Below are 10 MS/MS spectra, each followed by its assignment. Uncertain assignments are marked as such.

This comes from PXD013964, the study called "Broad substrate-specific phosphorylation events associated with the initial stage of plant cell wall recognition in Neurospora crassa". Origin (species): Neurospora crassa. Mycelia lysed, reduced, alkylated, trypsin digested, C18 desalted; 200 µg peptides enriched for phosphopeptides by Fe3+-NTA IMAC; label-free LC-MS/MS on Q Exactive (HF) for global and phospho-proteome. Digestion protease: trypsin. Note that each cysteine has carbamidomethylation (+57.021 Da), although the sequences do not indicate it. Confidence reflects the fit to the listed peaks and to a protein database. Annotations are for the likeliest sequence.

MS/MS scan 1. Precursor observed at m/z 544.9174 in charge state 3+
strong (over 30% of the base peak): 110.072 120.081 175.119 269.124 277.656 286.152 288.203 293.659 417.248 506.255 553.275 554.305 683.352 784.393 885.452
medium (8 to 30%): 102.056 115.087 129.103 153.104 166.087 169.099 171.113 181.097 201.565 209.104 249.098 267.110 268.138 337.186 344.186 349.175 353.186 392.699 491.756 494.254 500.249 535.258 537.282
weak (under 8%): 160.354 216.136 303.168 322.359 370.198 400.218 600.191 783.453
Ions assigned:
a1+ 102.056
Imm-H 110.072
y1+ 175.119
internal-EH-H2O 249.098
internal-EH 267.110
b2-H2O+ 268.138
b2-NH3+ 269.124
y4++ 277.656
b2+ 286.152
y2+ 288.203
y6++ 392.699
y3-NH3+ 400.218
y3+ 417.248
y8++ 491.756
y4-NH3+ 537.282
b5-H3PO4+ 553.275
y4+ 554.305
y5+ 683.352
y6+ 784.393
y7+ 885.452
Possible sequences:
* ERPST(ph)PTTEHELR - 0.70
* ERPS(ph)TPTTEHELR - 0.30
Source protein: Chitin synthase regulator 3 (NCU02351, V5IML5)

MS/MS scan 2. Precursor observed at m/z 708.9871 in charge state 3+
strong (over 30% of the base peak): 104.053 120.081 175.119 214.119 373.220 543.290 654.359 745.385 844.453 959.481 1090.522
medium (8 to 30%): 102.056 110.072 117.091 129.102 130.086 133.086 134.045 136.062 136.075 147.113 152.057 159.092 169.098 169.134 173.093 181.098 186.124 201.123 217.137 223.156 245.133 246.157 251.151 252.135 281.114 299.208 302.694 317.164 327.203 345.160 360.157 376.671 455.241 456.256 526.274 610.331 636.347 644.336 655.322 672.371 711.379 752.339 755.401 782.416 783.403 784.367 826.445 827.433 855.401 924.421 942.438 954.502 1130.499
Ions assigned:
Imm-E 102.056
Imm-M 104.053
Imm-H 110.072
Imm-F 120.081
internal-AT 173.093
y1+ 175.119
a2+ 223.156
b2+ 251.151
y3+ 373.220
y6++ 376.671
b4+ 455.241
y4-H3PO4+ 456.256
b5+ 526.274
y6-H3PO4+ 654.359
b6+ 655.322
y6+ 752.339
y7-H3PO4+ 755.401
b7+ 784.367
y8-H3PO4+ 826.445
b8+ 855.401
y8+ 924.421
b9+ 942.438
y10-H3PO4+ 954.502
b11+ 1130.499
Possible sequences:
* HLGFAEEASMGAATPTT(ph)PTR - 0.95
Calculated monoisotopic mass: 2123.9347 Da
Precursor error: +2.2 ppm
Share of listed intensity explained: 43%
Source protein: TRAPP complex protein TRS85 (NCU05213, Q7S9C1)

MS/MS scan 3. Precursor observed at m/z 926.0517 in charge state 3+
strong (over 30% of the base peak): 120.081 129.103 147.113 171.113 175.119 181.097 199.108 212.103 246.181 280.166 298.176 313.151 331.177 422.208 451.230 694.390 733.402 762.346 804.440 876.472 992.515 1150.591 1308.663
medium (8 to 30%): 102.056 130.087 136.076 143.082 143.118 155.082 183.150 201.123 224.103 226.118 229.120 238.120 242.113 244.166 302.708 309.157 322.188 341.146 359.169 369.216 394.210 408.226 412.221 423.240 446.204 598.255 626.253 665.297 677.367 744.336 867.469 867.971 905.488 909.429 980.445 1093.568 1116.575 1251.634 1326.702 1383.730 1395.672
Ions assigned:
Imm-E 102.056
Imm-F 120.081
y1-H2O+ 129.103
y1-NH3+ 130.087
y1+ 147.113
y4+ 422.208
y9-H2O++ 446.204
b7-H2O+ 626.253
y7+ 665.297
y8-H2O+ 744.336
y8+ 762.346
y9+ 909.429
y10+ 980.445
Possible sequences:
* GGSNNDVNNVEVESAT(ph)EAFPGADMGSK - 0.25
* GGSNNDVNNVEVES(ph)ATEAFPGADMGSK - 0.20
* GGS(ph)NNDVNNVEVESATEAFPGADMGSK - 0.15
* anything else - 0.40

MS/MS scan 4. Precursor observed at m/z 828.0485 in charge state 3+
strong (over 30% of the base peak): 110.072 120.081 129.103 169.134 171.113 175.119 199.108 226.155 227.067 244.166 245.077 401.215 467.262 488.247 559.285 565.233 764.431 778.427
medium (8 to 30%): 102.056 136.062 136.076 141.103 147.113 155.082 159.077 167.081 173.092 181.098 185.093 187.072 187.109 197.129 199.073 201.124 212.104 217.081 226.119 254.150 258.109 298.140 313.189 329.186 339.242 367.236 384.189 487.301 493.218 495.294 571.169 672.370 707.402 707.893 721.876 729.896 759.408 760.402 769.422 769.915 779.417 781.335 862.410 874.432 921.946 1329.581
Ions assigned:
Imm-E 102.056
b2+ 171.113
y1+ 175.119
internal-GPV 254.150
a4+ 339.242
b4+ 367.236
y3-NH3+ 384.189
y3+ 401.215
y4+ 488.247
y5+ 559.285
y6+ 672.370
y7+ 759.408
y8+ 874.432
Possible sequences:
* IGPVLQSVATASSDS(ph)DDSIASPER - 0.50
* IGPVLQSVATASS(ph)DSDDSIASPER - 0.15
* IGPVLQSVATAS(ph)SDSDDSIASPER - 0.10
* IGPVLQS(ph)VATASSDSDDSIASPER - 0.10
* anything else - 0.15
Source protein: Neutral amino acid permease (NCU08880, Q7S756)

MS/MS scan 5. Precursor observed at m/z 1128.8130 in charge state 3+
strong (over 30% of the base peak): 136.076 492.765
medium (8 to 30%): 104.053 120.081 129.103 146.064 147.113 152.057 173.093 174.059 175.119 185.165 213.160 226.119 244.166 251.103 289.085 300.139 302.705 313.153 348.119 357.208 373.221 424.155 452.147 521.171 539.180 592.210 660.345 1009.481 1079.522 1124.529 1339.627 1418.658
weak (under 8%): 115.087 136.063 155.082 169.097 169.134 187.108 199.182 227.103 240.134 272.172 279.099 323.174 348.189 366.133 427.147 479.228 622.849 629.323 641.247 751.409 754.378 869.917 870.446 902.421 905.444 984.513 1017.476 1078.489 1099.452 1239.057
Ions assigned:
Imm-M 104.053
Imm-Y 136.076
a1+ 146.064
b1+ 174.059
y1+ 175.119
internal-YS 251.103
internal-DY 279.099
b2+ 289.085
y6++ 357.208
y3+ 373.221
a3+ 424.155
b3+ 452.147
y9++ 492.765
b4-H2O+ 521.171
b4+ 539.180
b5-H2O+ 592.210
y14-H3PO4++ 754.378
y17-H3PO4++ 869.917
y8-NH3+ 870.446
y18-H3PO4++ 905.444
y9+ 984.513
y20-H3PO4++ 1009.481
y22-H3PO4++ 1124.529
y24-H3PO4++ 1239.057
Possible sequences:
* (ac)-MDYSASINDTEHAAGSSPWGNS(ph)PSSSPRPTR - 0.80
* anything else - 0.20

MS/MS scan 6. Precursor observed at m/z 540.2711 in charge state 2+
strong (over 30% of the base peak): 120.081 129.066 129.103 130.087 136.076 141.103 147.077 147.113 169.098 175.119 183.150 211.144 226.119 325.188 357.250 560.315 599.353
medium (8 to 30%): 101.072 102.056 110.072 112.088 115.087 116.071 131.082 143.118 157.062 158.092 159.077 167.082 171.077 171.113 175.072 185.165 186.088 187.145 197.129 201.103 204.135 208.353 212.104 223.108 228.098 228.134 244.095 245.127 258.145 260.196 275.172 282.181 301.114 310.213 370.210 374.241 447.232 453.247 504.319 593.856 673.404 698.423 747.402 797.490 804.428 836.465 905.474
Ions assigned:
Imm-E 102.056
Imm-F 120.081
y1-H2O+ 129.103
y1-NH3+ 130.087
a2+ 147.077
y1+ 147.113
b2-H2O+ 157.062
b2+ 175.072
y2+ 260.196
internal-GNE 301.114
y3+ 357.250
y8++ 453.247
y4+ 504.319
y6+ 747.402
y7+ 804.428
y8+ 905.474
Possible sequences:
* SSTGNEFPIK - 0.99
Calculated monoisotopic mass: 1078.5295 Da
Precursor error: -1.7 ppm
Share of listed intensity explained: 35%
Source protein: Uncharacterized protein (NCU07287, Q7S980)

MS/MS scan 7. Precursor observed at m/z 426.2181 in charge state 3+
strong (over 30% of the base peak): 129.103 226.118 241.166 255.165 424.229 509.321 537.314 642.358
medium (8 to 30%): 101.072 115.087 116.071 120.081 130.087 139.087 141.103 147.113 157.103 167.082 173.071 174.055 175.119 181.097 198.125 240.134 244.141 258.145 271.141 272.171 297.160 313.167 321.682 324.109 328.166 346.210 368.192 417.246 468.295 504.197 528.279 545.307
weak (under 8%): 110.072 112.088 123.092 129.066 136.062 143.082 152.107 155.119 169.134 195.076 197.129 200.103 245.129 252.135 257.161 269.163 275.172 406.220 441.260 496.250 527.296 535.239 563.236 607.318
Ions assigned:
Imm-Q 101.072
Imm-R-NH3 112.088
y1-H2O+ 129.103
y1-NH3+ 130.087
y1+ 147.113
y2-H2O+ 257.161
y2-NH3+ 258.145
b5-H3PO4++ 269.163
internal-QAA 271.141
y2+ 275.172
y6-NH3++ 313.167
y6++ 321.682
b2+ 324.109
y3+ 346.210
internal-PQAA 368.192
y4+ 417.246
b4-H3PO4+ 424.229
internal-PQAAQ 496.250
b4-H2O+ 504.197
y5-NH3+ 528.279
b5-H3PO4+ 537.314
y5+ 545.307
y6+ 642.358
Possible sequences:
* RS(ph)PTIPQAAQK - 0.75
* RSPT(ph)IPQAAQK - 0.25
Source protein: Leucine Rich Repeat domain-containing protein (NCU00046, U9WGL9)

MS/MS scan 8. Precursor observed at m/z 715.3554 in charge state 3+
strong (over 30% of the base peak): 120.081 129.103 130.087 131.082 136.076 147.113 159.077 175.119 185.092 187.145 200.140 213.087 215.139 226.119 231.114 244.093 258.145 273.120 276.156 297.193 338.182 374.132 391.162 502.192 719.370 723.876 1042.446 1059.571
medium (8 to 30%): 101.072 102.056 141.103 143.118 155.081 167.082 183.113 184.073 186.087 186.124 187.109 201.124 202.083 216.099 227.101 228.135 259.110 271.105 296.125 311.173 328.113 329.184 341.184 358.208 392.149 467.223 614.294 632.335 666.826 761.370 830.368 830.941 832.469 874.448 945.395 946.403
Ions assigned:
Imm-E 102.056
y1-H2O+ 129.103
y1-NH3+ 130.087
a2+ 131.082
y1+ 147.113
b2+ 159.077
y2-H2O+ 258.145
b3+ 273.120
y2+ 276.156
internal-NIT-H2O 311.173
internal-NIT 329.184
y14-H3PO4++ 723.876
y7-H3PO4+ 761.370
y16-H3PO4++ 830.941
y8-H3PO4+ 874.448
y10-H3PO4+ 1059.571
Possible sequences:
* SANITISNSVGKLSSS(ph)EIEK - 0.35
* SANITISNSVGKLSS(ph)SEIEK - 0.30
* SANITISNSVGKLS(ph)SSEIEK - 0.25
Source protein: non-chaperonin molecular chaperone ATPase (hsp70-2, Q7RW06)

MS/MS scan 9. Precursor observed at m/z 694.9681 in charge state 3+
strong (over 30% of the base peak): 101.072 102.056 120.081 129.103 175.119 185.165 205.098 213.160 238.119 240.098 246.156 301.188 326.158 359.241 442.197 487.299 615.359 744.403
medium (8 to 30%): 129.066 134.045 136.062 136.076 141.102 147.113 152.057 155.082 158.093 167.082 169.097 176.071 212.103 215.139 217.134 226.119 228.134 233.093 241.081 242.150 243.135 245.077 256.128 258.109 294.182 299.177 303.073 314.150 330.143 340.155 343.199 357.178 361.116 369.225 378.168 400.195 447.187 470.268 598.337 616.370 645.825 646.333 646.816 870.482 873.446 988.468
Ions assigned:
Imm-Q 101.072
Imm-E 102.056
y1-NH3+ 158.093
y1+ 175.119
a2+ 185.165
b2+ 213.160
internal-GAV 228.134
internal-EGA-H2O 240.098
y2+ 246.156
internal-EGA 258.109
internal-EGAV 357.178
y3+ 359.241
b5+ 470.268
y4+ 487.299
y5-NH3+ 598.337
y5+ 615.359
y6+ 744.403
y7+ 873.446
y8+ 988.468
Possible sequences:
* VLEGAVS(ph)DDEDEEQQIAR - 0.99
Calculated monoisotopic mass: 2081.8790 Da
Precursor error: +1.6 ppm
Share of listed intensity explained: 45%
Source protein: Origin recognition complex subunit 2 (NCU01370, Q1K711)

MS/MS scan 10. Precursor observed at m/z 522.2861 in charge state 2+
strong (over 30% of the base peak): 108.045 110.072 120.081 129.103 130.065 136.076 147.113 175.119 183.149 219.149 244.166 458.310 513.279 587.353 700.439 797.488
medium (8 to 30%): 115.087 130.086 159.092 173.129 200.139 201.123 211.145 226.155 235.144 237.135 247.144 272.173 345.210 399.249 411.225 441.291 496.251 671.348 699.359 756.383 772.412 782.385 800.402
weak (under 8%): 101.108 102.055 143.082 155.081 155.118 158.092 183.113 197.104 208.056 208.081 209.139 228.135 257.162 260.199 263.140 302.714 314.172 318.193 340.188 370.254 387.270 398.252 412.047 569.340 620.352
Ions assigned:
Imm-K 101.108
y1-H2O+ 129.103
y1-NH3+ 130.086
y1+ 147.113
Imm-W 159.092
b2-NH3+ 197.104
y2-H2O+ 226.155
y2+ 244.166
y3+ 345.210
a4+ 370.254
b4+ 398.252
b5-NH3+ 496.251
b5+ 513.279
b6+ 699.359
a7+ 772.412
b7+ 800.402
Possible sequences:
* RGAIDWTPK - 0.99
Calculated monoisotopic mass: 1042.5560 Da
Precursor error: +1.6 ppm
Share of listed intensity explained: 31%
Source protein: Ketol-acid reductoisomerase, mitochondrial (ilv-2, P38674)